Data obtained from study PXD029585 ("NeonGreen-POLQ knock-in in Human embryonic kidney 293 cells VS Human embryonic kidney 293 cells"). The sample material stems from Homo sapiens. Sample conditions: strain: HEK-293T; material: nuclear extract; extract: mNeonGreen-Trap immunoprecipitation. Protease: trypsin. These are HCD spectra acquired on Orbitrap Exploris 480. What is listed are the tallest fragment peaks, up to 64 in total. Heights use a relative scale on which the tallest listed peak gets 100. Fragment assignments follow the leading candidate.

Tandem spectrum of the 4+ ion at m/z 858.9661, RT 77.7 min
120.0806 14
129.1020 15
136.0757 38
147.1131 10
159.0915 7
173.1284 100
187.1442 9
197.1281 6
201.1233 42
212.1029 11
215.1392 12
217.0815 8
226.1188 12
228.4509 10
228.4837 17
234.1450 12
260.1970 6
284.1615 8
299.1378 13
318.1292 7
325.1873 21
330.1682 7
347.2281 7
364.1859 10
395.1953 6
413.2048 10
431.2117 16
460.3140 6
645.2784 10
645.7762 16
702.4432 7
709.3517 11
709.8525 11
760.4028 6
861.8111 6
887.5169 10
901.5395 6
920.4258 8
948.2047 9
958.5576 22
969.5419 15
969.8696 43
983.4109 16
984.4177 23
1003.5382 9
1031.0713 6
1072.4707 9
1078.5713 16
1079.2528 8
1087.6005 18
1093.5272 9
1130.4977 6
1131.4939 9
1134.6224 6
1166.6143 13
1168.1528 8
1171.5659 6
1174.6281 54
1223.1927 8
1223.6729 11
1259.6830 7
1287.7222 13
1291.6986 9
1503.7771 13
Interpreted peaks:
173.1284  a2
969.8696  y28+++ isotope
201.1233  b2
136.0757  immonium Y
325.1873  internal-PQV
1087.6005  y21++
969.5419  y28+++
129.1020  y1-H2O
120.0806  immonium F
1166.6143  b22++
364.1859  b3
147.1131  y1
1291.6986  y25++
1223.1927  y24++
901.5395  y8
260.1970  y2
1031.0713  y20++
Candidates:
* TVYYPQVHLGTISGAGM[+15.9949]VRPTSVTPGLFQVLK, 90%
Calculated mass: 3431.8275 Da
Mass error: +2.3 ppm
Bond coverage: 11 of 31
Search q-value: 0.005
Protein: Solute carrier family 25 member 33 (SLC25A33, Q9BSK2)
Location: 48-79
Species: Homo sapiens
Order not shown by the fragments: T1-V2, P5-V7, L9-T11, S13-S22, V23-T24, P25-V30